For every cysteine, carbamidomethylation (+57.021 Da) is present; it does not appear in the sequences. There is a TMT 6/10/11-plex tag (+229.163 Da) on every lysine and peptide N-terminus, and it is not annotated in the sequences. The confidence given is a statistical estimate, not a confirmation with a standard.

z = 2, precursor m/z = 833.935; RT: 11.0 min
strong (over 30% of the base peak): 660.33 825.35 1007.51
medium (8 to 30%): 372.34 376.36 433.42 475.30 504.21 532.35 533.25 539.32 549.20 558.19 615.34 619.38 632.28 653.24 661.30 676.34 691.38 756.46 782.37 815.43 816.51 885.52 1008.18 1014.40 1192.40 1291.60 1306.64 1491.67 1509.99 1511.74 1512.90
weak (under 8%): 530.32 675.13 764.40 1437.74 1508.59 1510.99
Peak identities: y1 376.36, b2 475.30, a3 or y6(2+) 504.21, b3 532.35, y2 539.32, a4 632.28, y3 653.24, b4 660.33, b4 isotope 661.30, y4-H2O 764.40, y4 782.37, p-H2O(2+) 825.35, b6 885.52, y6 1007.51, b7 1014.40, b9 1291.60, y9 1306.64
Assignment: MNGQPQENYK
Chance of being right: 0.99
PTMs: only the fixed ones; Share of listed intensity explained: 59%; Precursor neutral mass: 1665.855 Da; Order not fixed by the main ion series: P5-Q6

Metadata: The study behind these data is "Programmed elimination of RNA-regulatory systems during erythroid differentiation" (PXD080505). Species in the dataset: Homo sapiens and Mus musculus. Sample conditions: material: sorted blood reticulocytes; method: TMT multiplexed, SPS-MS3 with FAIMS; fraction: BPRP fraction 03. The proteins were cleaved with trypsin. Fragmented by CID. MS2 resolution: low (0.5 m/z tolerance).